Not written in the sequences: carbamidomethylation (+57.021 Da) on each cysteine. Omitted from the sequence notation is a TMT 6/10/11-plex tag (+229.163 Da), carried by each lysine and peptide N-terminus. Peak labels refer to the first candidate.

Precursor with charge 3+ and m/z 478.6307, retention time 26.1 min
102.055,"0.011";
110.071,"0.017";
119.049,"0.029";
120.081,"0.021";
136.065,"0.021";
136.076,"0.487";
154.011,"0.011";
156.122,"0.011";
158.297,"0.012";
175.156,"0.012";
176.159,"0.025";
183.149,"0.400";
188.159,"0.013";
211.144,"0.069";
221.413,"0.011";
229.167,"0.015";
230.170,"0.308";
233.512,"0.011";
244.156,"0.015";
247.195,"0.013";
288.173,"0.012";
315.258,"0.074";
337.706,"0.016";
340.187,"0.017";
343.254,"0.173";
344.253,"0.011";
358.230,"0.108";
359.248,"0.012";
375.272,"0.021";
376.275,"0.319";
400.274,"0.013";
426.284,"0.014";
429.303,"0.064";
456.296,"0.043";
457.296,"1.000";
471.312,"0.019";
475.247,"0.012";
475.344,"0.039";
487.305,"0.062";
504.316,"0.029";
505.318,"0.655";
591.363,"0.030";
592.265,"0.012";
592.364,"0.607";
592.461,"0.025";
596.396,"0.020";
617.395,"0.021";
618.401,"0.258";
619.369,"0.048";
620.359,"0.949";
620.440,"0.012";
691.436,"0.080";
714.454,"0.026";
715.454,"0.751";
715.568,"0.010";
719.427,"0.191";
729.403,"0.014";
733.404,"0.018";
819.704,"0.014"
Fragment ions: 376.28 -> y1 +K, 505.32 -> y2 +E, 618.40 -> y3 +I, 715.45 -> y4 +P, 358.23 -> y4++, 343.25 -> b1 +L, 457.30 -> b2 +N, 620.36 -> b3 +Y, 719.43 -> b4 +V, 359.25 -> y1-NH3, 487.31 -> y2-H2O, 244.16 -> y2-H2O++, 315.26 -> a1, 429.30 -> a2, 592.36 -> a3, 691.44 -> a4, 183.15 -> internal PI-CO, 211.14 -> internal PI, 340.19 -> internal PIE, 102.06 -> E immonium, 136.08 -> Y immonium, 230.17 -> whole tag
First choice: LNYVPIEK, 99%
Modified residues: only the fixed ones
Formula: C62[13C]8H114N12[15N]2O17
Mass error: +0.5 ppm
Intensity explained: 90%
Taxon: Gallus gallus
Residues the ladder does not order: none

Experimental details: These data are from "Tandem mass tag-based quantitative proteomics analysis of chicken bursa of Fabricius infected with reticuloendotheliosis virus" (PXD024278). Sampled organism(s): Gallus gallus. Enzyme: trypsin. Instrument used: Q Exactive Plus. Fragmentation used: HCD.